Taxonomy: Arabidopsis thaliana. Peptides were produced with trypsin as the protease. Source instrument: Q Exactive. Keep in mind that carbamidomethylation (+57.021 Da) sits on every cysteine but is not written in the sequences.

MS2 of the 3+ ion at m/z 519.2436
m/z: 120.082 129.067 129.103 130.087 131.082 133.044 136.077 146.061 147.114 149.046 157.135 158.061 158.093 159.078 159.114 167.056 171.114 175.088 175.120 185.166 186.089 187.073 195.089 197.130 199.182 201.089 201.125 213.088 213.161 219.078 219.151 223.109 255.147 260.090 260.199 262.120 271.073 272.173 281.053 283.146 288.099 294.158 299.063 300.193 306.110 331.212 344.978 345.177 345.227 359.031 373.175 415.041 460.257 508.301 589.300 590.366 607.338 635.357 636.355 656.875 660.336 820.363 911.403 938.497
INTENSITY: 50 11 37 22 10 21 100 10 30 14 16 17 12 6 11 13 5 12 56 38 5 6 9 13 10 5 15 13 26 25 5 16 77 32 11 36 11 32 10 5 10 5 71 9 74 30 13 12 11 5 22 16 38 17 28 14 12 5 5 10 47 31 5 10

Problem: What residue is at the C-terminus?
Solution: It is arginine (R).

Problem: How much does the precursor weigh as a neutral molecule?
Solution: 1554.709 Da, where the mass equals 3 times (m/z − 1.00728).

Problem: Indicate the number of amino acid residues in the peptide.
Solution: It has 14 residues.

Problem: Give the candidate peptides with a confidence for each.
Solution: SGDLISYCAEEGVR
Reliability: 99%

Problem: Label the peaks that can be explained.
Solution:
133.044 immonium C(cam)
136.077 immonium Y
158.093 y1-NH3
175.120 y1
260.090 b3
331.212 y3
345.177 a4
373.175 b4
460.257 y4
589.300 y5
660.336 y6
820.363 y7

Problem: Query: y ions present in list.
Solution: y1, y3, y4, y5, y6 and y7.

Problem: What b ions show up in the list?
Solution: b3 and b4.